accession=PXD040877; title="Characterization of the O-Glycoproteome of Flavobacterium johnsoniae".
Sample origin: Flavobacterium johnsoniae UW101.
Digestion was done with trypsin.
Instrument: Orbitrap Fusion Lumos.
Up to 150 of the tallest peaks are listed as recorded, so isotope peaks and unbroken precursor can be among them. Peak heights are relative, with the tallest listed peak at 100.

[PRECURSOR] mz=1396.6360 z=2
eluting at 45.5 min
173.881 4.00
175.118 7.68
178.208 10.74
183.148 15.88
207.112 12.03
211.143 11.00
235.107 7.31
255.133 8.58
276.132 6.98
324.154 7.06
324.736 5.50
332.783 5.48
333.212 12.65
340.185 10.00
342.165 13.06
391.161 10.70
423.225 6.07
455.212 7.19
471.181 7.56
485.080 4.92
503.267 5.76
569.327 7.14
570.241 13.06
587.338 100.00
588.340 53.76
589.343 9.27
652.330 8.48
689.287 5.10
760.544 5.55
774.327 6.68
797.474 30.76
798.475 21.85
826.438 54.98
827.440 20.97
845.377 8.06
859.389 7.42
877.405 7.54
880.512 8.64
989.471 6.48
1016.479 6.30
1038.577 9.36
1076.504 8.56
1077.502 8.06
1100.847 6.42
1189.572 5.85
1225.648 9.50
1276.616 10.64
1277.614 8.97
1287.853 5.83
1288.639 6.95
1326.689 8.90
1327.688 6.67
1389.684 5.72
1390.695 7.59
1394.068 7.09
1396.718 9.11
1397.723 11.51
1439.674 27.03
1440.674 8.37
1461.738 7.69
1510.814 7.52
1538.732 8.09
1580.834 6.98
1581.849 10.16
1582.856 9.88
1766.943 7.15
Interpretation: SFVPLEDDGFM[Oxidation]VYSLSM[Dioxidation]PPGTALDR [uncertain]
Precursor neutral mass: 2791.257 Da
Assignments:
175.118 → y1
207.112 → a2
235.107 → b2
340.185 → internal PLE
455.212 → internal PLED
570.241 → internal PLEDD
826.438 → y8
827.440 → y8 iso1
989.471 → y9
1076.504 → y10
1077.502 → y10 iso1
1189.572 → y11
1276.616 → y12
1277.614 → y12 iso1
1439.674 → y13
1440.674 → y13 iso1
1538.732 → y14